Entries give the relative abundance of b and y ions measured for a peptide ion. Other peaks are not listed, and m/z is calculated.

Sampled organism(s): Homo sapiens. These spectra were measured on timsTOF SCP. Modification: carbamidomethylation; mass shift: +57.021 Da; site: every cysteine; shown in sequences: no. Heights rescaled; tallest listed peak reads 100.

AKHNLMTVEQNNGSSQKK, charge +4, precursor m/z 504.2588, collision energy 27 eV
275.208 : 49% (y(2))
337.198 : 68% (b(3))
348.187 : 100% (b(6)(2+))
398.710 : 68% (b(7)(2+))
403.266 : 21% (y(3))
431.723 : 75% (y(8)(2+))
448.245 : 52% (b(8)(2+))
451.241 : 21% (b(4))
490.298 : 34% (y(4))
495.752 : 37% (y(9)(2+))
512.766 : 47% (b(9)(2+))
560.273 : 28% (y(10)(2+))
564.325 : 43% (b(5))
576.795 : 30% (b(10)(2+))
577.330 : 42% (y(5))
609.807 : 50% (y(11)(2+))
633.817 : 62% (b(11)(2+))
634.352 : 41% (y(6))
660.331 : 81% (y(12)(2+))
695.366 : 65% (b(6))
725.851 : 76% (y(13)(2+))
748.395 : 50% (y(7))
796.413 : 44% (b(7))
990.496 : 34% (y(9))
1119.539 : 33% (y(10))

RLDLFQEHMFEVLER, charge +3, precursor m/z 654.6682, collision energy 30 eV
270.192 : 53% (b(2))
385.219 : 42% (b(3))
387.219 : 44% (b(6)(2+))
417.246 : 31% (y(3))
498.303 : 40% (b(4))
516.314 : 37% (y(4))
520.270 : 50% (b(8)(2+))
530.766 : 48% (y(8)(2+))
585.790 : 51% (b(9)(2+))
645.357 : 27% (y(5))
645.372 : 95% (b(5))
773.430 : 38% (b(6))
792.425 : 36% (y(6))
902.473 : 14% (b(7))
923.466 : 100% (y(7))
1039.532 : 14% (b(8))

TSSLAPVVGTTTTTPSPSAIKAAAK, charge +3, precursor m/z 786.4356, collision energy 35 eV
276.119 : 60% (b(3))
360.224 : 19% (y(4))
389.203 : 61% (b(4))
428.766 : 47% (y(9)(2+))
460.240 : 100% (b(5))
488.319 : 43% (y(5))
520.809 : 53% (y(11)(2+))
571.332 : 53% (y(12)(2+))
656.361 : 18% (b(7))
672.380 : 47% (y(14)(2+))
672.440 : 18% (y(7))
755.430 : 35% (b(8))
801.938 : 86% (y(17)(2+))
812.451 : 35% (b(9))
851.473 : 67% (y(18)(2+))
856.525 : 51% (y(9))
901.007 : 26% (y(19)(2+))
913.499 : 66% (b(10))
943.557 : 58% (y(10))
949.533 : 38% (y(20)(2+))
985.052 : 64% (y(21)(2+))
1014.547 : 22% (b(11))
1040.610 : 15% (y(11))

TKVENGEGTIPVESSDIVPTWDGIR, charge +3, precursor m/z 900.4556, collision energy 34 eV
323.669 : 14% (y(5)(2+))
345.224 : 47% (y(3))
422.719 : 39% (y(7)(2+))
458.261 : 9% (b(4))
458.722 : 24% (b(9)(2+))
460.251 : 14% (y(4))
472.253 : 23% (y(8)(2+))
515.264 : 17% (b(10)(2+))
563.791 : 19% (b(11)(2+))
613.325 : 8% (b(12)(2+))
646.331 : 6% (y(5))
677.846 : 18% (b(13)(2+))
721.362 : 12% (b(14)(2+))
747.378 : 9% (y(6))
758.368 : 8% (b(7))
764.878 : 14% (b(15)(2+))
815.389 : 10% (b(8))
822.392 : 13% (b(16)(2+))
835.923 : 13% (y(15)(2+))
844.431 : 100% (y(7))
878.934 : 17% (b(17)(2+))
892.465 : 14% (y(16)(2+))
916.437 : 11% (b(9))
928.468 : 31% (b(18)(2+))
943.500 : 18% (y(8))
1029.521 : 24% (b(10))
1056.584 : 13% (y(9))
1171.611 : 11% (y(10))
1225.642 : 9% (b(12))
1258.643 : 10% (y(11))

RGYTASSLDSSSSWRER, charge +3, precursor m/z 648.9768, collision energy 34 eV
304.162 : 19% (y(2))
362.175 : 36% (b(7)(2+))
367.191 : 49% (y(5)(2+))
410.707 : 66% (y(6)(2+))
460.263 : 19% (y(3))
478.241 : 17% (b(4))
497.739 : 100% (y(8)(2+))
549.278 : 13% (b(5))
555.252 : 27% (y(9)(2+))
606.778 : 44% (b(12)(2+))
636.310 : 16% (b(6))
655.310 : 7% (y(11)(2+))
698.826 : 30% (y(12)(2+))
723.342 : 27% (b(7))
733.374 : 19% (y(5))
734.345 : 20% (y(13)(2+))
784.869 : 21% (y(14)(2+))
820.406 : 9% (y(6))
836.426 : 18% (b(8))
885.906 : 32% (b(16)(2+))
894.911 : 22% (y(16)(2+))
907.438 : 9% (y(7))
951.453 : 8% (b(9))
994.470 : 21% (y(8))
1109.497 : 21% (y(9))

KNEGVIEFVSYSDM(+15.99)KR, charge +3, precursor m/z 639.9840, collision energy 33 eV
243.145 : 8% (b(2))
283.142 : 25% (y(4)(2+))
303.214 : 16% (y(2))
321.184 : 45% (b(6)(2+))
372.188 : 23% (b(3))
385.706 : 24% (b(7)(2+))
408.189 : 28% (y(6)(2+))
429.209 : 27% (b(4))
450.249 : 9% (y(3))
451.705 : 100% (y(7)(2+))
459.240 : 36% (b(8)(2+))
501.240 : 31% (y(8)(2+))
508.774 : 28% (b(9)(2+))
528.278 : 16% (b(5))
552.290 : 20% (b(10)(2+))
565.276 : 15% (y(4))
574.774 : 25% (y(9)(2+))
641.362 : 34% (b(6))
652.308 : 27% (y(5))
677.338 : 24% (b(12)(2+))
695.837 : 21% (y(11)(2+))
770.404 : 28% (b(7))
773.882 : 18% (y(13)(2+))
815.372 : 26% (y(6))
838.403 : 44% (y(14)(2+))
902.404 : 21% (y(7))
917.473 : 22% (b(8))
1001.472 : 16% (y(8))
1016.541 : 12% (b(9))
1103.573 : 7% (b(10))
1148.541 : 17% (y(9))
1277.583 : 7% (y(10))
1390.667 : 14% (y(11))